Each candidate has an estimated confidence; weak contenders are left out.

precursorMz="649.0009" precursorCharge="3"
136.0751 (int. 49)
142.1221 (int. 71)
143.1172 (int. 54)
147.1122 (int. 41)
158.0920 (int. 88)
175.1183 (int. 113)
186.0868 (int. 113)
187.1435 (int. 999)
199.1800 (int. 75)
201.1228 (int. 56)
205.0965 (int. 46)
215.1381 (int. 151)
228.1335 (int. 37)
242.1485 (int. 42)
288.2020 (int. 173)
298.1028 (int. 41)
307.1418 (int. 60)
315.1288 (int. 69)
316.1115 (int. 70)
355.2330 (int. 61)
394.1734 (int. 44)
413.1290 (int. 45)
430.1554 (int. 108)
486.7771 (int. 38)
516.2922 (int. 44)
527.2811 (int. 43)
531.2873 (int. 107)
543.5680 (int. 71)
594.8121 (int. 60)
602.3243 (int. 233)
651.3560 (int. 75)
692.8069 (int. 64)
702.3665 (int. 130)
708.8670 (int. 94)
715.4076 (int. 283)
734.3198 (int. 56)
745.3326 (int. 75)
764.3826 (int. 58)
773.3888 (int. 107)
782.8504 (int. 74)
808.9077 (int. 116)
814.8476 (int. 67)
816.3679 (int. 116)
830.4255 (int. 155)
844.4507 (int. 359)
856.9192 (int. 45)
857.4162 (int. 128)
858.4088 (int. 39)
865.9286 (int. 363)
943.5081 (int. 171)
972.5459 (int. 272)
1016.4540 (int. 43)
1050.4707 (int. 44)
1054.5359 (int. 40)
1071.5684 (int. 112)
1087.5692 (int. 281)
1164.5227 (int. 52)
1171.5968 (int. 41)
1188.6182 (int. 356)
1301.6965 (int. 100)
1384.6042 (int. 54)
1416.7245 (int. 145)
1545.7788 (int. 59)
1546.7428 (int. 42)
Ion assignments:
158.09 → y1-NH3
175.12 → y1
186.09 → internal NA
187.14 → a2
215.14 → b2
228.13 → internal IN
288.20 → y2
298.10 → internal AED-H2O
315.13 → internal NAE
316.11 → internal AED
430.16 → internal NAED
486.78 → y8^2
531.29 → y4
594.81 → y10^2
602.32 → y5
651.36 → y11^2
708.87 → y12^2
715.41 → y6
764.38 → y13-H2O^2
773.39 → y13^2
808.91 → y14^2
844.45 → y7
856.92 → y15-H2O^2
857.42 → y15-NH3^2
865.93 → y15^2
972.55 → y8
1087.57 → y9
1171.60 → y10-NH3
1188.62 → y10
1301.70 → y11
1416.72 → y12
1545.78 → y13
Call: TINAEDLTDKELANELR
Match probability: 0.99
Elemental formula: C81H137N23O32 | Theoretical neutral mass: 1943.9800 Da | Precursor error: +0.4 ppm | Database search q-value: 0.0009 | Protein's organism: Mytilus edulis | Order taken from the database: T1-I2, N14-E15

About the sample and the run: This sample is of Mytilus edulis origin. Sample details: material: digestive gland mitochondria; extract: phosphoprotein enrichment; treatment: hypoxia-reoxygenation (10 min anoxia, 15 min reoxygenation). Digestion of the proteins employed trypsin. Instrument of acquisition: Q Exactive.